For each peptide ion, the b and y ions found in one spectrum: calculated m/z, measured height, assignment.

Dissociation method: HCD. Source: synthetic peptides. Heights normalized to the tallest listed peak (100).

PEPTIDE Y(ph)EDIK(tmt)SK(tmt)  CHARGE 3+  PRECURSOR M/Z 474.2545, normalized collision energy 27
373.080 32 b2
376.276 12 y1
410.786 82 y3²⁺
463.308 48 y2
467.328 35 y4²⁺
479.728 5 b5²⁺
488.106 13 b3
524.842 100 y5²⁺
589.363 7 y6²⁺

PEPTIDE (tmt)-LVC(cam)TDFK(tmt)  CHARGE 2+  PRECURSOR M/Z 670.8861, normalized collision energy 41
343.254 100 b1
376.276 40 y1
442.323 47 b2
523.344 96 y2
602.353 23 b3
638.371 20 y3
703.401 10 b4
739.419 21 y4
818.428 51 b5
899.449 33 y5
965.496 9 b6
998.518 35 y6

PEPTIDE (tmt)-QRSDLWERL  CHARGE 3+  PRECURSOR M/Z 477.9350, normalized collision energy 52
132.102 9 y1
257.669 18 b2²⁺
288.203 16 y2
301.185 5 b3²⁺
358.229 41 b1
358.698 100 b4²⁺
415.240 7 b5²⁺
417.246 14 y3
508.280 1 b6²⁺
601.362 2 b3
603.325 28 y4
716.389 14 b4
831.436 2 y6

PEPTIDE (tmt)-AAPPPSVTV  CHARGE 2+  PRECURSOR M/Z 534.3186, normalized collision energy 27
118.086 4 y1
219.134 100 y2
301.207 2 b1
318.202 5 y3
372.244 48 b2
469.297 24 b3
696.393 4 y7
750.435 46 b6
849.503 76 b7
950.551 2 b8

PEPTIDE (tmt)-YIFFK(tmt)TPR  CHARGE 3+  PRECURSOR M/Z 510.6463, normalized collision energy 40
175.119 59 y1
272.172 46 y2
365.742 3 y4²⁺
373.219 13 y3
393.234 99 b1
439.276 9 y5²⁺
506.318 100 b2
512.811 26 y6²⁺
569.353 36 y7²⁺
579.360 87 b5²⁺
629.884 26 b6²⁺
653.386 79 b3
730.477 9 y4
800.454 22 b4
877.546 15 y5
1024.614 25 y6
1137.698 12 y7

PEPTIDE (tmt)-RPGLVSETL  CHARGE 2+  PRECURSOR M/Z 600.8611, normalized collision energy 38
132.102 26 y1
233.150 62 y2
327.218 12 b4²⁺
376.753 18 b5²⁺
386.271 26 b1
420.269 26 b6²⁺
484.790 100 b7²⁺
535.314 44 b8²⁺
540.346 3 b3
653.430 12 b4
752.498 12 b5
815.451 6 y8
839.530 9 b6
968.573 18 b7
1069.620 3 b8

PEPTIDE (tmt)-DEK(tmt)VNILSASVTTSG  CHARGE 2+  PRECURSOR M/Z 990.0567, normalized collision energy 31
163.071 3 y2
264.119 4 y3
345.197 5 b1
365.167 5 y4
474.240 2 b2
551.267 1 y6
635.892 40 b7²⁺
679.408 38 b8²⁺
714.927 45 b9²⁺
758.443 100 b10²⁺
807.977 33 b11²⁺
831.498 4 b3
858.501 39 b12²⁺
909.025 6 b13²⁺
930.566 6 b4
952.541 4 b14²⁺
1044.609 7 b5
1157.693 9 b6
1270.777 9 b7
1357.809 5 b8
1428.846 4 b9
1515.878 4 b10
1614.947 1 b11

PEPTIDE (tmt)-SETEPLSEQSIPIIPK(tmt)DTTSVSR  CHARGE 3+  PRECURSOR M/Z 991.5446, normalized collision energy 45
175.119 9 y1
262.151 3 y2
317.202 9 b1
361.219 2 y3
446.245 22 b2
448.251 4 y4
547.292 25 b3
549.299 4 y5
610.346 5 y9²⁺
650.347 27 y6
666.888 2 y10²⁺
676.335 100 b4
765.374 4 y7
771.956 1 y12²⁺
773.388 17 b5
886.472 22 b6
973.504 9 b7
1102.547 9 b8
1219.684 15 y9
1230.605 4 b9
1317.637 3 b10
1332.768 2 y10
1542.905 8 y12

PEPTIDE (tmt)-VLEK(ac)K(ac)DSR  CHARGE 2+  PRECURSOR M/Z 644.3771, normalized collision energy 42
175.119 22 y1
262.151 100 y2
329.239 24 b1
377.178 2 y3
442.323 9 b2
547.283 1 y4
571.365 8 b3
717.389 2 y5
741.471 3 b4
959.516 1 y7

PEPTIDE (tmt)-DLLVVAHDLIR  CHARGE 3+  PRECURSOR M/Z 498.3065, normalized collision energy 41
175.119 23 y1
288.203 4 y2
327.190 18 y5²⁺
345.197 30 b1
362.709 3 y6²⁺
401.287 30 y3
458.281 68 b2
516.314 32 y4
518.319 1 y9²⁺
546.816 2 b8²⁺
571.365 100 b3
653.373 21 y5
670.434 50 b4
724.410 26 y6
769.502 11 b5
823.478 13 y7
840.539 4 b6
922.547 3 y8

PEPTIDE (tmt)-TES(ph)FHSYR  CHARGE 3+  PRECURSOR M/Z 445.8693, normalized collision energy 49
175.119 100 y1
281.640 14 y4²⁺
331.218 53 b1
338.182 24 y2
425.214 91 y3
460.260 23 b2
562.273 19 y4
709.342 1 y5

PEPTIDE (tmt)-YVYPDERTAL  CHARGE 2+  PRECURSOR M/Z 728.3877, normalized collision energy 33
132.102 1 y1
203.139 2 y2
304.187 1 y3
393.234 24 b1
460.288 8 y4
492.302 22 b2
576.798 12 b7²⁺
589.330 100 y5
655.365 29 b3
662.840 5 b9²⁺
704.357 1 y6
801.410 10 y7
867.445 63 b5
964.473 10 y8
996.488 4 b6
1063.542 10 y9

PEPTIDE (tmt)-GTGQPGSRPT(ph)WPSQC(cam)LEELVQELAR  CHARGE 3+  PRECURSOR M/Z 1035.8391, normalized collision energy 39
175.119 53 y1
246.156 12 y2
287.192 15 b1
359.240 31 y3
388.239 16 b2
445.261 21 b3
485.767 80 b8²⁺
488.283 10 y4
534.293 9 b9²⁺
543.793 4 y9²⁺
573.319 100 b4
616.341 17 y5
670.372 4 b5
727.394 11 b6
814.426 15 b7
828.494 29 y7
836.422 5 y14²⁺
957.536 24 y8
970.527 9 b8
1086.579 16 y9
1139.512 5 b18²⁺
1199.663 14 y10
1359.694 16 y11
1434.673 8 b11
1574.784 6 y13
1671.837 46 y14
1857.916 15 y15

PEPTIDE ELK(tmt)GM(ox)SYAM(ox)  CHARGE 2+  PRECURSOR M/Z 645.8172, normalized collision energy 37
166.053 100 y1
237.090 69 y2
400.154 4 y3
600.392 28 b3
657.413 16 b4
804.449 13 b5
891.481 14 b6
1054.544 12 b7
1125.581 7 b8